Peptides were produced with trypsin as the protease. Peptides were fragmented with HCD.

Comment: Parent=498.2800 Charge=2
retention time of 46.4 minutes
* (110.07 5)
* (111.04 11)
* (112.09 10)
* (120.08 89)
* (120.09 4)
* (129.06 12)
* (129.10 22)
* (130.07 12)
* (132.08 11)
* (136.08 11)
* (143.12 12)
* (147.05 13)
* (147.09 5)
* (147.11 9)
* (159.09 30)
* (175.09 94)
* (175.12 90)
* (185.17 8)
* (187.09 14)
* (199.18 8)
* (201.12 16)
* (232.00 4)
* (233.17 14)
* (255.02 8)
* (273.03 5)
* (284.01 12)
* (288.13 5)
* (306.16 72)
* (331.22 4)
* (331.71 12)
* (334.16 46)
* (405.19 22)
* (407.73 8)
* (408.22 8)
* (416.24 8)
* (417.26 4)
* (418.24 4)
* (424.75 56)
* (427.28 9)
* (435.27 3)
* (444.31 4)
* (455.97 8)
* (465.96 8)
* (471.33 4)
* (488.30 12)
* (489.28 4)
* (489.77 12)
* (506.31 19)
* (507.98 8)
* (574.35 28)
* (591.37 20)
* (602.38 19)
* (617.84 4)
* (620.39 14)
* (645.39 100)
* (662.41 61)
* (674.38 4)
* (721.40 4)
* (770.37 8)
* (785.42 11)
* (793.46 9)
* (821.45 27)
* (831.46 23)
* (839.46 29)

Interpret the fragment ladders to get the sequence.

For precursor m/z 498.2800 and charge 2+: neutral mass 994.545 Da.

Take water plus a proton (19.018) as the start and read the y series from the C-terminus:
y1 175.12: +156.10 = R
y2 331.22: +156.10 = R
y3 444.31: +113.09 = L/I
y4 591.37: +147.06 = F
y5 662.41: +71.04 = A
Delta (MH+ - last y): 333.14 = a gap (could be F + W, in either order)

b series | from N-terminus | start H+ (1.007):
b2 334.16: +333.15 = a gap (could be F + W, in either order)
b3 405.19: +71.03 = A
b ion 821.45: +416.26 = a gap, not read here
What is left from the last b ion to MH+ less water: 156.09 = R

These steps get as far as <333.15>AFLRR, leaving the gaps open. Any L could be I.

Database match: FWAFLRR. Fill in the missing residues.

FW accounts for the 333.15 gap (calc. 333.148).
Total: 994.550 Da calculated, 994.545 Da from the precursor.

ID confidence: fairly confident, 90%
Explained peaks:
ion	m/z
y5-NH3	645.39
y1	175.12
immonium F	120.08
a2	306.16
y5	662.41
y6^2	424.75
b2	334.16
immonium W	159.09
y4-NH3	574.35
b6	821.45
y6-NH3	831.46
b3	405.19
y4	591.37
internal AFLR	488.30
y5^2	331.71
p-NH3^2	489.77
immonium R-NH3	112.09
y3-NH3	427.28
a6	793.46
y6-NH3^2	416.24
p-H2O^2	489.28
internal FLR	417.26
y3	444.31
y2	331.22